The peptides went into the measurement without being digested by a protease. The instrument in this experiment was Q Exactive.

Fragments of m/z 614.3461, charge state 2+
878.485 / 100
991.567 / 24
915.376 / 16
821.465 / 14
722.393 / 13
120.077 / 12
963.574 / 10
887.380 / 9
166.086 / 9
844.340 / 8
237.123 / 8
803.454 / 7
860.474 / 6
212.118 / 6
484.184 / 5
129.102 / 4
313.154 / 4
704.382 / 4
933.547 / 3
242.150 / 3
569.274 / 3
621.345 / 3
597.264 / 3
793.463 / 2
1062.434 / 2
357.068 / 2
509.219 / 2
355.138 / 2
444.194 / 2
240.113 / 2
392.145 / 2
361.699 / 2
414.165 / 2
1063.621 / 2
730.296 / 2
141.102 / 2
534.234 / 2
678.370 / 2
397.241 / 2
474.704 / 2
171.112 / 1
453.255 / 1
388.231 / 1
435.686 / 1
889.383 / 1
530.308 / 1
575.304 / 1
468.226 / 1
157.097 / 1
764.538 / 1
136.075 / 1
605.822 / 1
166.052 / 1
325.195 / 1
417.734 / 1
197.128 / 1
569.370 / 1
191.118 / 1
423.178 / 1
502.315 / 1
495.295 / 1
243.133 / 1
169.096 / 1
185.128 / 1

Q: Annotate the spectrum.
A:
- 166.086: y1 +F
- 237.123: y2 +A
- 453.255: b4
- 621.345: b6 +PA
- 722.393: b7 +T
- 361.699: b7++
- 821.465: b8 +V
- 878.485: b9 +G
- 991.567: b10 +L
- 704.382: b7-H2O
- 803.454: b8-H2O
- 860.474: b9-H2O
- 793.463: a8
- 963.574: a10
- 129.102: internal VG-CO
- 141.102: internal AP-CO
- 157.097: internal VG
- 169.096: internal AP
- 171.112: internal GL
- 185.128: internal LA
- 242.150: internal GLA

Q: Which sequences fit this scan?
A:
1. RPQAPATVGLAF	0.99

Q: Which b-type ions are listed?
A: b4, b6, b7, b8, b9 and b10.

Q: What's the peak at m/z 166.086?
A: The ion observed at m/z 166.086 is y1. It represents the last residue (F), charge 1+.

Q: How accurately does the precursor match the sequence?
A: Error +0.4 ppm vs. calculated m/z 614.3459.